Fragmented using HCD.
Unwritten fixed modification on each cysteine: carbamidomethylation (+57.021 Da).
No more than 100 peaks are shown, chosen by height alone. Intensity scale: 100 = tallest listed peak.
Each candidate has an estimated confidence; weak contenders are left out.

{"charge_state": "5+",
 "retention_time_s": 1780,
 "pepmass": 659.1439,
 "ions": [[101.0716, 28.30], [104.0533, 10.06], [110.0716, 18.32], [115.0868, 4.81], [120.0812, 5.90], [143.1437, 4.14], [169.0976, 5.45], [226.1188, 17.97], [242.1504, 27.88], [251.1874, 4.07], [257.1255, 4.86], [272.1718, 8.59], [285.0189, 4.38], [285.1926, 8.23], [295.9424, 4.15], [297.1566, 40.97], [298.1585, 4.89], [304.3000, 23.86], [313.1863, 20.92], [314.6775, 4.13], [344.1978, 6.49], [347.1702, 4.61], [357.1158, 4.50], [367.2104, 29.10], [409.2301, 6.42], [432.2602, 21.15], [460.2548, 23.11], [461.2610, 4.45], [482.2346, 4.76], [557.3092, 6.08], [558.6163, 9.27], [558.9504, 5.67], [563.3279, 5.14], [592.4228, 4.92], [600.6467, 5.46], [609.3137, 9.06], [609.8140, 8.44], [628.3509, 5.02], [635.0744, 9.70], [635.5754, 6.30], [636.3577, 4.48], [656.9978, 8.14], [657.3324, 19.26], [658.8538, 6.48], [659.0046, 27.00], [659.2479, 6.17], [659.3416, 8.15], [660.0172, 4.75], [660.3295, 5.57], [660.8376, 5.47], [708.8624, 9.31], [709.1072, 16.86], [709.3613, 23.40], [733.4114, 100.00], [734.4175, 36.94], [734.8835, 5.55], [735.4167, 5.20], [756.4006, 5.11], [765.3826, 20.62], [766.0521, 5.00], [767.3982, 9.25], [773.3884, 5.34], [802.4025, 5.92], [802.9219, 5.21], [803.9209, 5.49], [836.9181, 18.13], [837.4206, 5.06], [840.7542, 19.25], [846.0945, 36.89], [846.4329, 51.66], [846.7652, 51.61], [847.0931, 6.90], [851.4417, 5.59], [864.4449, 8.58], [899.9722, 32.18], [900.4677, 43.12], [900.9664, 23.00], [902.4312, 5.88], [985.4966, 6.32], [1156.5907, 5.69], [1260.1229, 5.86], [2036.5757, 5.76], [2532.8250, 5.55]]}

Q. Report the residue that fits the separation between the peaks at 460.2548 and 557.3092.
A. Gap 97.0544: proline (P), residue mass 97.0528.

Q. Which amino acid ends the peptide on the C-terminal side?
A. Residue: arginine (R).

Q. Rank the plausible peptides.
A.
- AGLAFPAQPQQQQQPPHHLPQQMPVQHPR	confident, 99%

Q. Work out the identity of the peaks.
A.
- 101.0716: a2
- 104.0533: imm(M)
- 110.0716: imm(H)
- 120.0812: imm(F)
- 169.0976: internal-PA
- 226.1188: internal-QP
- 242.1504: b3
- 257.1255: internal-QQ
- 272.1718: y2
- 285.1926: a4
- 297.1566: internal-PAQ
- 298.1585: internal-PAQ iso1
- 313.1863: b4
- 367.2104: y6(2+)
- 409.2301: y3
- 432.2602: a5
- 460.2548: b5
- 461.2610: b5 iso1
- 482.2346: internal-QPQQ
- 557.3092: b6
- 609.3137: y10(2+)
- 609.8140: y10(2+) iso1
- 628.3509: b7
- 636.3577: y5
- 733.4114: y6
- 734.4175: y6 iso1
- 735.4167: y6 iso2
- 756.4006: b8
- 767.3982: b21(3+)
- 802.9219: y13(2+)
- 846.0945: y21(3+)
- 846.4329: y21(3+) iso1
- 846.7652: y21(3+) iso2
- 847.0931: y21(3+) iso3
- 851.4417: y14(2+)
- 864.4449: y7
- 899.9722: y15(2+)
- 900.4677: y15(2+) iso1
- 900.9664: y15(2+) iso2
- 1260.1229: y21-NH3(2+)

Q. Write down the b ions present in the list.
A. b3, b4, b5, b6, b7, b8 and b21.